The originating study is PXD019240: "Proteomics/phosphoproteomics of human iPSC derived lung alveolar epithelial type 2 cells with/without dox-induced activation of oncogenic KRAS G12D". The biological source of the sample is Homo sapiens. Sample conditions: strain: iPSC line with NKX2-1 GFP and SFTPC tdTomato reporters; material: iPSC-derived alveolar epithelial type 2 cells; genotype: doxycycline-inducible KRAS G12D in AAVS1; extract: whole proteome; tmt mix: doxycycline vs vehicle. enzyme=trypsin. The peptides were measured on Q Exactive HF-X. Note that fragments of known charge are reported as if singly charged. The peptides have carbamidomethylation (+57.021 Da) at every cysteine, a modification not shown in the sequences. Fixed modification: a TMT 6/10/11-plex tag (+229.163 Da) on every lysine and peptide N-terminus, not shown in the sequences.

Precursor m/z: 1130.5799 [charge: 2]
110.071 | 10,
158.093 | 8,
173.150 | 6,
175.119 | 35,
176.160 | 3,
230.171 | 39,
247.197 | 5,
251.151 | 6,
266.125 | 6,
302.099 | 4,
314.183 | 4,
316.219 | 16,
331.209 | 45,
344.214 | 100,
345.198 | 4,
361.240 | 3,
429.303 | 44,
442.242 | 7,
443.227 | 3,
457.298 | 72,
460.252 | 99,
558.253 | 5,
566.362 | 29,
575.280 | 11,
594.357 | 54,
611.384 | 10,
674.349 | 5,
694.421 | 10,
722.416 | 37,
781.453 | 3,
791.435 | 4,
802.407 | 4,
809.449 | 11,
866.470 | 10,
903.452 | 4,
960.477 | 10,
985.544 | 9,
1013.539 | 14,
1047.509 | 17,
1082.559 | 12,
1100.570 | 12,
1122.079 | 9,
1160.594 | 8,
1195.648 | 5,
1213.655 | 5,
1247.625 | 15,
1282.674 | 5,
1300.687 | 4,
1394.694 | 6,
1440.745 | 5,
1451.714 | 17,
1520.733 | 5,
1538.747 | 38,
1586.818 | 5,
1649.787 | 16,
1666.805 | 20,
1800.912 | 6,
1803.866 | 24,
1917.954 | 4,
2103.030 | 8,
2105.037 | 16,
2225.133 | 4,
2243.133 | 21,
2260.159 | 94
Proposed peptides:
1. NLHQSGFSLSGTQVDEGVR (firm)
PTMs: only the fixed ones
Molecular formula: C93[13C]4H155N28[15N]O33
Mass error: +0.3 ppm
Explained intensity: 93%
From protein: Dihydropyrimidinase-related protein 3 (DPYSL3, Q14195)
Location: 532-550
Species: Homo sapiens
Precursor neutral mass: 2259.145 Da
Marked peaks: b(1) 344.214, y(4) 460.252, precursor 2260.159, b(2) 457.298, b(3) 594.357, y(3) 331.209, a(2) 429.303, whole tag 230.171, y(15) 1538.747, b(4) 722.416, y(1) 175.119, a(3) 566.362, y(17) 1803.866, y(16) 1666.805, y(10) 1047.509, y(14) 1451.714, a(1) 316.219, y(16)-NH3 1649.787, y(12) 1247.625, b(7) 1013.539, b(8) 1100.570, b(8)-H2O 1082.559, y(5) 575.280, b(5) 809.449, y(9) 960.477, imm H 110.071, b(6) 866.470, a(4) 694.421, precursor-NH3^2 1122.079, a(7) 985.544, y(1)-NH3 158.093, y(11) 1160.594, y(4)-H2O 442.242, int LH 251.151, y(13) 1394.694, b(15) 1800.912, int HQ 266.125, b(9) 1213.655, y(6) 674.349, b(9)-H2O 1195.648, b(12)-H2O 1440.745, y(15)-H2O 1520.733, y(5)-NH3 558.253, b(10)-H2O 1282.674, b(13) 1586.818, y(3)-NH3 314.183, y(8) 903.452, b(5)-H2O 791.435, y(7) 802.407, b(10) 1300.687, int DEG 302.099, a(5) 781.453, y(4)-NH3 443.227